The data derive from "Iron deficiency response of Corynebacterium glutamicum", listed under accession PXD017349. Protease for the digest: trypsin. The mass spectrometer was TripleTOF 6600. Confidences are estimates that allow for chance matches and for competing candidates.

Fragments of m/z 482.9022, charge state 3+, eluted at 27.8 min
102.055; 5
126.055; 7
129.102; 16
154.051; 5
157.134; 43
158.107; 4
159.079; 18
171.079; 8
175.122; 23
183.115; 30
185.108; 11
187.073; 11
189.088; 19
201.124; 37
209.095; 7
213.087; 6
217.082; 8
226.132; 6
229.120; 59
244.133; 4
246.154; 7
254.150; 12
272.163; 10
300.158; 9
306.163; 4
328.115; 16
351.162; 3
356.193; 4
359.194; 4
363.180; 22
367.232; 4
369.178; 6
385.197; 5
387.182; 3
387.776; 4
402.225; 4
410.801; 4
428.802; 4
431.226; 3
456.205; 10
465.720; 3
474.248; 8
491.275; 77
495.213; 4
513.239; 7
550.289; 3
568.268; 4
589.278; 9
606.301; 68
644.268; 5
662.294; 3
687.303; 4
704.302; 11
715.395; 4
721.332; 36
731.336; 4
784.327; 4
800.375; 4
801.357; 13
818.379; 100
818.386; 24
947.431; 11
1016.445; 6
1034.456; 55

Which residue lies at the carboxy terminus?
Arginine (R)

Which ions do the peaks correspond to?
102.06 imm. E; 175.12 y1; 187.07 int. DA; 189.09 int. SE-28; 201.12 a2; 213.09 int. PD; 217.08 int. SE; 229.12 b2; 272.16 a3; 300.16 b3; 306.16 y2; 328.12 int. PDD; 363.18 y3; 474.25 y4-17; 491.28 y4; 589.28 y5-17; 606.30 y5; 704.30 y6-17; 721.33 y6; 800.38 y7-18; 801.36 y7-17; 818.38 y7; 947.43 y8; 1016.45 y9-18; 1034.46 y9

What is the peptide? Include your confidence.
LDAISEPDDKGMR
Chance of being right: 0.99
Alternatives: -